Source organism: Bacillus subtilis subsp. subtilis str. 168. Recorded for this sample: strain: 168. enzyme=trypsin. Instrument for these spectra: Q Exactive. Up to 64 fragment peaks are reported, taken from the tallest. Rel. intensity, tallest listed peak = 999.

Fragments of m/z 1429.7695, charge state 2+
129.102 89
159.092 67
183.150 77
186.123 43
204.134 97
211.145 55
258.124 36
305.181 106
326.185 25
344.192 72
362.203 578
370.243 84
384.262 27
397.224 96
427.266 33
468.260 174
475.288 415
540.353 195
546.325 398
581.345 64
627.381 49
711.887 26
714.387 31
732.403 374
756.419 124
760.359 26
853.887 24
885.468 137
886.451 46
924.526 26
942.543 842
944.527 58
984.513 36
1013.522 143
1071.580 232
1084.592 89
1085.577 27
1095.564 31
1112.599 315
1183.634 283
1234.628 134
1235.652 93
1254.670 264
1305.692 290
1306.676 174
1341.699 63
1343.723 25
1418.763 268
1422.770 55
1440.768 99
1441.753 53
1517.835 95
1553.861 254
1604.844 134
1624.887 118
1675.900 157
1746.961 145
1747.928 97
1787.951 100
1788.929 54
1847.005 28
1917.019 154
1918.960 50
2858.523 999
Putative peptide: KGLAGLSEEQVAASVIAYEPIWAIGTGK (99%)
Mods: none
Error: +0.7 ppm
Intensity explained: 91%
Bond coverage: 23 of 27
Organism: Bacillus subtilis
Matched peaks: 204.134 y2 | 305.181 y3 | 362.203 y4 | 475.288 y5 | 546.325 y6 | 732.403 y7 | 942.543 y9 | 1071.580 y10 | 1234.628 y11 | 1305.692 y12 | 1418.763 y13 | 1517.835 y14 | 1604.844 y15 | 1675.900 y16 | 1746.961 y17 | 186.123 b2 | 370.243 b4 | 427.266 b5 | 540.353 b6 | 627.381 b7 | 756.419 b8 | 885.468 b9 | 1013.522 b10 | 1112.599 b11 | 1183.634 b12 | 1254.670 b13 | 1341.699 b14 | 1440.768 b15 | 1553.861 b16 | 1624.887 b17 | 1787.951 b18 | 1917.019 b19 | 129.102 y1-H2O | 344.192 y4-H2O | 714.387 y7-H2O | 924.526 y9-H2O | 1095.564 b11-NH3 | 1422.770 b15-H2O | 711.887 b15-H2O²⁺ | 1084.592 a11 | 2858.523 p | 183.150 int(PI-CO) | 211.145 int(PI) | 258.124 int(WA) | 397.224 int(PIW) | 468.260 int(PIWA) | 581.345 int(PIWAI) | 159.092 W immonium